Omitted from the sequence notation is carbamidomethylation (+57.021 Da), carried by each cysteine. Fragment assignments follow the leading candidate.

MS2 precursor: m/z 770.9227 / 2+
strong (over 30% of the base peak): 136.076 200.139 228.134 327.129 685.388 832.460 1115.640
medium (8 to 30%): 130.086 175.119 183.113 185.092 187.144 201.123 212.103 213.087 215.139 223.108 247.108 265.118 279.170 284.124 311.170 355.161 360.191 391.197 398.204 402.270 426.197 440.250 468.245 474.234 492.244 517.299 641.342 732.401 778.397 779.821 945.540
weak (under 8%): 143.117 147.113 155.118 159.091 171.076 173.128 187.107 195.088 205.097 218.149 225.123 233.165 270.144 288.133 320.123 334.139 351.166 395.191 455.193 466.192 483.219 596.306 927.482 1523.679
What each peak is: y1 at 147.113 | y2 at 218.149 | y4 at 402.270 | y5 at 517.299 | y7 at 685.388 | y8 at 832.460 | y9 at 945.540 | y11 at 1115.640 | b2 at 213.087 | b3 at 327.129 | b4 at 426.197 | b5 at 483.219 | b6 at 596.306 | y1-NH3 at 130.086 | y2-H2O at 200.139 | y2-NH3 at 201.123 | b5-NH3 at 466.192 | a2 at 185.092 | a4 at 398.204 | PAD internal at 284.124 | PNV internal at 311.170 | PADA internal at 355.161 | PADAI internal at 468.245
Assignment: DPNVGLLFPADAIAK 99%
PTMs: none
Chemical formula: C71H113N17O21
Theoretical neutral mass: 1539.8297 Da
Matched intensity: 48%
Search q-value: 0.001
Neutral mass: 1539.831 Da
Specificity: one end was not made by the enzyme

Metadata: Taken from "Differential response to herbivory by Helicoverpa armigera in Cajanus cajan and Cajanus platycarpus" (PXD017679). The sample comes from Cajanus cajan. Sample conditions: material: leaf. The digestion used trypsin. Instrument | Q Exactive HF.